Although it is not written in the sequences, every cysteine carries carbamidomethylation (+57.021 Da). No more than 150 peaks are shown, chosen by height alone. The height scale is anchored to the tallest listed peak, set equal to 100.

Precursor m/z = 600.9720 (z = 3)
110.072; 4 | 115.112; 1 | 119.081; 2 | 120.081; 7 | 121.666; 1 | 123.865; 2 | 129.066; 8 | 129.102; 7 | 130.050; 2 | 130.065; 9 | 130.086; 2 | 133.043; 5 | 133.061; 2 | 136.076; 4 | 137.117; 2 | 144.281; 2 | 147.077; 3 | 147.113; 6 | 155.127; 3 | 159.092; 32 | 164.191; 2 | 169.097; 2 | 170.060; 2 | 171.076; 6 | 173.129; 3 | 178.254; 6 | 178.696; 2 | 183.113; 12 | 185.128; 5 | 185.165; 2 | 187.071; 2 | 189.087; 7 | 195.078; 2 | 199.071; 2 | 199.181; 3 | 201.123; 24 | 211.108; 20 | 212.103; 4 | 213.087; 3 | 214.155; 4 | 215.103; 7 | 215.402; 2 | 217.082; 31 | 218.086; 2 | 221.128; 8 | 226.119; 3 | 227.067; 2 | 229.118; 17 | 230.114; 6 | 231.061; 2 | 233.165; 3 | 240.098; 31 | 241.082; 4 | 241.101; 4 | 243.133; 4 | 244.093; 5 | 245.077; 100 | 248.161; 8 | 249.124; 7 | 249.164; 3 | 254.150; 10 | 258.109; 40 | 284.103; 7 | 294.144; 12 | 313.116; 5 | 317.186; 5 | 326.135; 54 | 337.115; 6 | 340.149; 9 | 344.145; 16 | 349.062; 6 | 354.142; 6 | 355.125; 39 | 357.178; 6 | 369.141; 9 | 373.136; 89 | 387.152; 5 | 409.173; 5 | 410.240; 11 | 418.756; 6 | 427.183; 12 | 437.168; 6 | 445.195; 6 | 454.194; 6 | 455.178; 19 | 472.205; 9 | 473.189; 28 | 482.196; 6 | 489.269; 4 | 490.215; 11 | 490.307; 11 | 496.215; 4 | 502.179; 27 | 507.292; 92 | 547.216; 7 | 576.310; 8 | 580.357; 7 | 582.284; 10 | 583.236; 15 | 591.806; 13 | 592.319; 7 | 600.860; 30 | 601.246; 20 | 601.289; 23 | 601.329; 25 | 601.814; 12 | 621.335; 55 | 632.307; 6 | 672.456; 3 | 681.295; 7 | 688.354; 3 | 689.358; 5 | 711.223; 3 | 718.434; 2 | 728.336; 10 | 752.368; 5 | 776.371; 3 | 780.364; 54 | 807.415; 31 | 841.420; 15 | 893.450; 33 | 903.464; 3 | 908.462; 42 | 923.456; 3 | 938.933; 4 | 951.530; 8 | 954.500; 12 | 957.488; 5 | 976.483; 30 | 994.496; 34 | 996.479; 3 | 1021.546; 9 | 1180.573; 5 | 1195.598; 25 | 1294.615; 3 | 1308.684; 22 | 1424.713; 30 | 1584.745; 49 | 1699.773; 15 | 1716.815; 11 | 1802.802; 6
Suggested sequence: SEAAHQGVITWNPPQR[Label:13C(6)15N(4)] (very strong)
Mods: a heavy SILAC label on R16
Molecular formula: C72[13C]6H119N21[15N]4O24
Precursor error: -0.0 ppm
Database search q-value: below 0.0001
Taxon: Homo sapiens
Order not fixed by the main ion series: S1-E2, A3-H5, Q6-G7, P14-Q15
Peak identities: y1 185.128; y3 410.240; y4 507.292; y4^2+ 254.150; y5 621.335; y6 807.415; y7 908.462; y8 1021.546; b2 217.082; b5 496.215; b7 681.295; b8 780.364; b9 893.450; b10 994.496; b11 1180.573; b12 1294.615; b2-H2O 199.071; b10-H2O 976.483; b11-NH3^2+ 582.284; a2 189.087; a8 752.368; imm(H) 110.072; imm(W) 159.092; b2 isotope 218.086

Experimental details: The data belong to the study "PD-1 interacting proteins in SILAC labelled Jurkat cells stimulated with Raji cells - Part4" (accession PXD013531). The origin of the sample is Homo sapiens. Conditions of this sample: strain: Jurkat T cells with heavy-labelled Raji B cells; material: PD-1-OST affinity-purified complexes from cell lysate; extract: Strep-Tactin affinity purification. Enzyme: trypsin. Data acquired on Orbitrap Fusion Lumos. Note that fragments of known charge are reported as if singly charged.